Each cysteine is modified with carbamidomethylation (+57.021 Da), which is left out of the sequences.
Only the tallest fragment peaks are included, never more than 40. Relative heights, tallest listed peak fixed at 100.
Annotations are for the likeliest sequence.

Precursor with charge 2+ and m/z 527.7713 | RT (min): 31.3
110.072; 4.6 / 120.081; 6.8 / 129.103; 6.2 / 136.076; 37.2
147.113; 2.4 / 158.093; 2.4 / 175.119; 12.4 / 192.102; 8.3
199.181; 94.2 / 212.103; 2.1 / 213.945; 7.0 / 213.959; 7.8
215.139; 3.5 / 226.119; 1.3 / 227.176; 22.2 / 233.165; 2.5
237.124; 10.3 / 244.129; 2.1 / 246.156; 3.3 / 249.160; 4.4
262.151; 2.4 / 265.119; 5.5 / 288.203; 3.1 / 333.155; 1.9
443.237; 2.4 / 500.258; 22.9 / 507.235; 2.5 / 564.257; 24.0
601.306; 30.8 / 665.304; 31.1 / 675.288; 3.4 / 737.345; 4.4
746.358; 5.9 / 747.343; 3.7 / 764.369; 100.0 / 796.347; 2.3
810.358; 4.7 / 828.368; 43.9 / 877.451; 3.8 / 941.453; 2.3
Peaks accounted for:
y1+ 175.119
y2+ 246.156
y4+ 507.235
y5+ 564.257
y6+ 665.304
y6++ 333.155
y7+ 828.368
y8+ 941.453
b2+ 227.176
y1-NH3+ 158.093
y4-CH4SO+ 443.237
y5-CH4SO+ 500.258
y6-CH4SO+ 601.306
y7-CH4SO+ 764.369
y7-H2O+ 810.358
y8-CH4SO+ 877.451
a2+ 199.181
int(YT-CO) 237.124
int(YT) 265.119
imm Y 136.076
Ranked matches:
* LIYTGNM[+15.9949]AR: 99%
PTMs: oxidation on M7
Molecular formula: C45H75N13O14S
Calculated mass: 1053.5277 Da
Cleavages seen: 7 of 8
Protein match: Transmembrane protein 70, mitochondrial (TMEM70, Q9BUB7)
Location: 94-102
Taxon: Homo sapiens
Measured neutral mass: 1053.528 Da
Order not shown by the fragments: N6-M7

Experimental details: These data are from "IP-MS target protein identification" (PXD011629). Sample conditions: material: SDS-PAGE gel band of immunoprecipitate; treatment: immunoprecipitation with monoclonal antibody; extract: antibody pull-down, in-gel digest. Proteins were subjected to digestion with trypsin. Fragmentation technique: HCD.